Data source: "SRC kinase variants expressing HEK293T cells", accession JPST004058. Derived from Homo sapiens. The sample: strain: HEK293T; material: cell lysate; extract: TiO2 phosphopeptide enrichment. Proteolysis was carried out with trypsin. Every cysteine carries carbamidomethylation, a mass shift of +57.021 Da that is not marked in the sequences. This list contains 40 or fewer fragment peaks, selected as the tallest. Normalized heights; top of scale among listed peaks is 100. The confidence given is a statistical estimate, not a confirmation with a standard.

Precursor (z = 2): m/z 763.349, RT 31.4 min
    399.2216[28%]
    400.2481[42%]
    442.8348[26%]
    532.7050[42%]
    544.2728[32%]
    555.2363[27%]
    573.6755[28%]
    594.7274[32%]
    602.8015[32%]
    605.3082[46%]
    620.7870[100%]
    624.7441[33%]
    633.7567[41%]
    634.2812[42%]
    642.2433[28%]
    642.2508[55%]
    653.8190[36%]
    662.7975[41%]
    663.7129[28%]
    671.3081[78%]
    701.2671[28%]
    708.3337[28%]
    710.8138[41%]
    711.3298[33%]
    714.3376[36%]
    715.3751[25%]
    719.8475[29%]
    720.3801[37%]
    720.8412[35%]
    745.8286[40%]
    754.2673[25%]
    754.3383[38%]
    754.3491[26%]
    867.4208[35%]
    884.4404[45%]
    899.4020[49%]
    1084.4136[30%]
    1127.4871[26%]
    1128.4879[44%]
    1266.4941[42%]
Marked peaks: y6+ = 714.3376; y8+ +GI = 884.4404; y9+ +Y[Phospho] = 1127.4871; y10++ +L = 620.7870; y11++ +T = 671.3081; y12++ +P = 719.8475; b4+ = 399.2216; b5+ +Y[Phospho] = 642.2508; b8+ +GIS = 899.4020; b11+ +HDD = 1266.4941; b11++ = 633.7567; y8-NH3+ = 867.4208; y9-H2O++ = 555.2363; y11-NH3++ = 662.7975; y12-NH3++ = 711.3298; b11-H2O++ = 624.7441; precursor-H2O++ = 754.3491
Best match: SPTLY[Phospho]GISHDDLK
Estimated confidence: 0.99
Mods: phosphorylation on Y5
Chemical formula: C64H101N16O25P
Calculated mass: 1524.6861 Da
Protein: U5 small nuclear ribonucleoprotein 200 kDa helicase (SNRNP200, O75643)
Taxon: Homo sapiens
Precursor neutral mass: 1524.683 Da
Residues the ladder does not order: G6-I7, H9-D11, L12-K13